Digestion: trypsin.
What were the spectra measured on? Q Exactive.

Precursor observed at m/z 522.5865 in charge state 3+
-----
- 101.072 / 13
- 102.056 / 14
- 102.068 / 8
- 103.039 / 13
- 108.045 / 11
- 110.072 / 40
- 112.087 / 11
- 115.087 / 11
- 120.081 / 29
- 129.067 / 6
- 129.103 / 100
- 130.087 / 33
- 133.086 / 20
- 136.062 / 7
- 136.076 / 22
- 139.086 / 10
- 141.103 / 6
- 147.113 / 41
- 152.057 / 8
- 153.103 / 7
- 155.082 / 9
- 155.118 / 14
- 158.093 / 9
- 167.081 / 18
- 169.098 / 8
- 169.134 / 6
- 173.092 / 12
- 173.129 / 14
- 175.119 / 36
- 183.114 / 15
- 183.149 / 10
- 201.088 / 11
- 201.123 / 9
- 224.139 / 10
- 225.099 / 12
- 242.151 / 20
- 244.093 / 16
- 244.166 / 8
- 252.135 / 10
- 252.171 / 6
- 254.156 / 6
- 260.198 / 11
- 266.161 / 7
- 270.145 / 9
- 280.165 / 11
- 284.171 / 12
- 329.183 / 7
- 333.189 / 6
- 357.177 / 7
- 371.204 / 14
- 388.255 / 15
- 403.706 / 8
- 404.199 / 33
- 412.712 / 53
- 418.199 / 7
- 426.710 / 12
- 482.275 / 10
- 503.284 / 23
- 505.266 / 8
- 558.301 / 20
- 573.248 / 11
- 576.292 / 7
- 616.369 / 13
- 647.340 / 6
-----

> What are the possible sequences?
KAEEDLS[+79.9663]PIDGALK 99%

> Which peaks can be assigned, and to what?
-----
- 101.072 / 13 [?]
- 102.056 / 14 [immonium E]
- 102.068 / 8 [?]
- 103.039 / 13 [?]
- 108.045 / 11 [?]
- 110.072 / 40 [?]
- 112.087 / 11 [?]
- 115.087 / 11 [?]
- 120.081 / 29 [?]
- 129.067 / 6 [?]
- 129.103 / 100 [y_1-H2O]
- 130.087 / 33 [y_1-NH3]
- 133.086 / 20 [?]
- 136.062 / 7 [?]
- 136.076 / 22 [?]
- 139.086 / 10 [?]
- 141.103 / 6 [?]
- 147.113 / 41 [y_1]
- 152.057 / 8 [?]
- 153.103 / 7 [?]
- 155.082 / 9 [?]
- 155.118 / 14 [?]
- 158.093 / 9 [?]
- 167.081 / 18 [?]
- 169.098 / 8 [?]
- 169.134 / 6 [?]
- 173.092 / 12 [?]
- 173.129 / 14 [?]
- 175.119 / 36 [?]
- 183.114 / 15 [b_2-NH3]
- 183.149 / 10 [?]
- 201.088 / 11 [?]
- 201.123 / 9 [?]
- 224.139 / 10 [?]
- 225.099 / 12 [?]
- 242.151 / 20 [?]
- 244.093 / 16 [?]
- 244.166 / 8 [?]
- 252.135 / 10 [?]
- 252.171 / 6 [?]
- 254.156 / 6 [?]
- 260.198 / 11 [y_2]
- 266.161 / 7 [?]
- 270.145 / 9 [?]
- 280.165 / 11 [?]
- 284.171 / 12 [?]
- 329.183 / 7 [b_3]
- 333.189 / 6 [?]
- 357.177 / 7 [?]
- 371.204 / 14 [?]
- 388.255 / 15 [y_4]
- 403.706 / 8 [?]
- 404.199 / 33 [?]
- 412.712 / 53 [?]
- 418.199 / 7 [?]
- 426.710 / 12 [b_8-H3PO4++]
- 482.275 / 10 [?]
- 503.284 / 23 [y_5]
- 505.266 / 8 [?]
- 558.301 / 20 [?]
- 573.248 / 11 [b_5]
- 576.292 / 7 [?]
- 616.369 / 13 [y_6]
- 647.340 / 6 [?]
-----

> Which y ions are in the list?
y1, y2, y4, y5 and y6.

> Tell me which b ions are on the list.
b3 and b5.

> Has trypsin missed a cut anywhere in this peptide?
Number missed: 1, directly after K1.

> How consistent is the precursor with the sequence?
The calculated m/z equals 522.5868; accordingly, the error equals -0.6 ppm.